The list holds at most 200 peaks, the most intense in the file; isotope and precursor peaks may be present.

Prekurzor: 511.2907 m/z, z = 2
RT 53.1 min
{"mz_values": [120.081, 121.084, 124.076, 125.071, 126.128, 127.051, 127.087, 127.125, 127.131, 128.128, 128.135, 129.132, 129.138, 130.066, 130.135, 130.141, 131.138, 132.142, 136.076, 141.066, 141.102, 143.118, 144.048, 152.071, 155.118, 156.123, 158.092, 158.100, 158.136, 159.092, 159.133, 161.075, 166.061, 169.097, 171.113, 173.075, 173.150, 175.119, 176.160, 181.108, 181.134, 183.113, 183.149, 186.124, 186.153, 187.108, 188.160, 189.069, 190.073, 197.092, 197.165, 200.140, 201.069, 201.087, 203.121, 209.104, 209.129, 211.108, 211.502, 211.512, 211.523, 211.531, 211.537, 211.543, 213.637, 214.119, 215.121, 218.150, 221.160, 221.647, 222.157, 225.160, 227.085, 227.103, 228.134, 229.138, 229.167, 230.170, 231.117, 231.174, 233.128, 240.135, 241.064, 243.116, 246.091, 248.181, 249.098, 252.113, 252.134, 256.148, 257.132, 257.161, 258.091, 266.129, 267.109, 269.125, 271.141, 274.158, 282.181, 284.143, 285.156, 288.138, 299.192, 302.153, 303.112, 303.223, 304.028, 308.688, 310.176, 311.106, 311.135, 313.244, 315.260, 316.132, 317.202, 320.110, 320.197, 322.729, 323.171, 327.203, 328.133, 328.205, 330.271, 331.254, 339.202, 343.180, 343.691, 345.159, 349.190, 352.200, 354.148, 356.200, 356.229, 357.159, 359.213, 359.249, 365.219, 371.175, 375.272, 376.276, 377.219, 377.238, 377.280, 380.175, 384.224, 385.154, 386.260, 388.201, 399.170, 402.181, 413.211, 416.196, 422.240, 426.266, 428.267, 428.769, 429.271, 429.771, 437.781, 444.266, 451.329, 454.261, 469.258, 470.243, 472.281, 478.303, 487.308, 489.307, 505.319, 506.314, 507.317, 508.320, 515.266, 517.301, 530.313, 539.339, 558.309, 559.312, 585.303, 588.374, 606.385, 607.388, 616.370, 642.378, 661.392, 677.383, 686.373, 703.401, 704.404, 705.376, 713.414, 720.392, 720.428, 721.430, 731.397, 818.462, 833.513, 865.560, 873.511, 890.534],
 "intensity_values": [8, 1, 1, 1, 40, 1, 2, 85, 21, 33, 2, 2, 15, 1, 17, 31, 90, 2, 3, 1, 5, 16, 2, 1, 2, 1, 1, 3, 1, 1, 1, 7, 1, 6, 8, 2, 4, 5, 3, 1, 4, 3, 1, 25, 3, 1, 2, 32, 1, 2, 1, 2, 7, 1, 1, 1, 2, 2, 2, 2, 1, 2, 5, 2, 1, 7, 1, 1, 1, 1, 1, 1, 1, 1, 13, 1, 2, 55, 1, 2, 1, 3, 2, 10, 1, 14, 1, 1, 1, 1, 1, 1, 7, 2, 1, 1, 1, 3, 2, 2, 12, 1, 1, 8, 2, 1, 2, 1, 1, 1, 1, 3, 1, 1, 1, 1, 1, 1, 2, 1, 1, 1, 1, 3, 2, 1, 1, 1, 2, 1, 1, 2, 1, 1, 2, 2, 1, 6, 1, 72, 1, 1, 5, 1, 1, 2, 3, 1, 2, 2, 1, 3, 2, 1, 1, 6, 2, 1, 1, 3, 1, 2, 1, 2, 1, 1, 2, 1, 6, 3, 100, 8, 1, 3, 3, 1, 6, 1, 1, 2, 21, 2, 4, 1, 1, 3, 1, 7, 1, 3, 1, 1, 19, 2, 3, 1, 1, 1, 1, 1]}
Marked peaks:
m/z 126.128: tag reporter
m/z 127.125: tag reporter
m/z 127.131: tag reporter
m/z 128.128: tag reporter
m/z 128.135: tag reporter
m/z 129.132: tag reporter
m/z 129.138: tag reporter
m/z 130.135: tag reporter
m/z 130.141: tag reporter
m/z 131.138: tag reporter
m/z 132.142: tag reporter iso1
m/z 143.118: internal GI-CO
m/z 161.075: a2
m/z 171.113: internal GI
m/z 186.124: internal NV-CO
m/z 189.069: b2
m/z 190.073: b2 iso1
m/z 200.140: internal IN-CO
m/z 203.121: internal VM-CO
m/z 214.119: internal NV
m/z 215.121: internal NV iso1
m/z 228.134: internal IN
m/z 229.138: internal IN iso1
m/z 230.170: cleaved tag
m/z 231.117: internal VM
m/z 231.174: cleaved tag iso1
m/z 274.158: a3
m/z 284.143: b3-H2O
m/z 285.156: internal GIN
m/z 302.153: b3
m/z 327.203: internal INV
m/z 345.159: internal NVM
m/z 359.249: y1-NH3
m/z 376.276: y1
m/z 377.280: y1 iso1
m/z 384.224: internal GINV
m/z 388.201: a4
m/z 399.170: b4-NH3
m/z 416.196: b4
m/z 489.307: y2-H2O
m/z 507.317: y2
m/z 508.320: y2 iso1
m/z 515.266: b5
m/z 588.374: y3-H2O
m/z 606.385: y3
m/z 607.388: y3 iso1
m/z 703.401: y4-NH3
m/z 704.404: y4-NH3 iso1
m/z 720.428: y4
m/z 721.430: y4 iso1
m/z 833.513: y5
m/z 873.511: y6-NH3
m/z 890.534: y6
Proposed peptide: MGINVMK(tmt) 95%
Formula: C41[13C]4H81N10[15N]O11S2; Mass error: +0.5 ppm; Share of listed intensity explained: 75%; Backbone bonds with an ion: 6 of 6; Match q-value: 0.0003; Source protein: Fatty acid-binding protein, intestinal (Fabp2, P55050); Residues: 22-28; Species: Mus musculus; Neutral mass: 1020.567 Da

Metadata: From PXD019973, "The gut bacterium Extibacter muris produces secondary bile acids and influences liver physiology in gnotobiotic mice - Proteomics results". Species sampled: Mus musculus. Experimental condition: material: liver. The protein sample was treated with trypsin for digestion. The peptides were measured on Q Exactive HF.